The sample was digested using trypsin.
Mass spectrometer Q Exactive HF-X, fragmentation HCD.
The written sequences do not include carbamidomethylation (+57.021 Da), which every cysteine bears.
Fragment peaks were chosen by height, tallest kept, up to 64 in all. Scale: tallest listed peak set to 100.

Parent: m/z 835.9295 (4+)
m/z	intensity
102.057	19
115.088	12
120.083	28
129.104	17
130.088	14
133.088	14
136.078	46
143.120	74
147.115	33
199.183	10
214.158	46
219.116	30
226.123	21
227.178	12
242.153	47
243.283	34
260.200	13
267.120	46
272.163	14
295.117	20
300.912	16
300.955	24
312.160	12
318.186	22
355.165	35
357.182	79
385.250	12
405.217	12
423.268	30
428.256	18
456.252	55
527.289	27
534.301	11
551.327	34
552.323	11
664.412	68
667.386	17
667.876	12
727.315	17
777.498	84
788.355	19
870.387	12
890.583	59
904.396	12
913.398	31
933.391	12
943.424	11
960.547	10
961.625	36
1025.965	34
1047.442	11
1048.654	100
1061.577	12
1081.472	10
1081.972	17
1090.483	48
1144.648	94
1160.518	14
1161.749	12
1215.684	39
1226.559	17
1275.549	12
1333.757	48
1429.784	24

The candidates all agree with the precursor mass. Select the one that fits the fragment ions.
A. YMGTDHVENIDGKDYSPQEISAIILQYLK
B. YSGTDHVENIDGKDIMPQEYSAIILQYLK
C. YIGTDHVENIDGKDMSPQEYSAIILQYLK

Chosen: A (YMGTDHVENIDGKDYSPQEISAIILQYLK). The b and y ion matches total 17 for A, 9 for B and 9 for C.

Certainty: firm
Peak assignments:
y9	1048.654
y6	777.498
internal-ENI	357.182
y5	664.412
y7	890.583
internal-VENI	456.252
b19^2+	1090.483
internal-LQ	242.153
immonium Y	136.078
a2	267.120
internal-LQ-CO	214.158
y8	961.625
internal-PQE	355.165
y4	551.327
b18^2+	1025.965
y1	147.115
b16^2+	913.398
y3	423.268
internal-PQ	226.123
b2	295.117
immonium E	102.057
b14^2+	788.355
b19^3+	727.315
y1-H2O	129.104
b19-NH3^2+	1081.972
b10	1160.518
internal-ISA	272.163
y1-NH3	130.088
y2	260.200
internal-II	227.178
b16-H2O^2+	904.396
b8	933.391
y10	1161.749
internal-LQY	405.217
b11	1275.549
internal-ISAI	385.250
y4-NH3	534.301
b9	1047.442
b19-H2O^2+	1081.472
internal-II-CO	199.183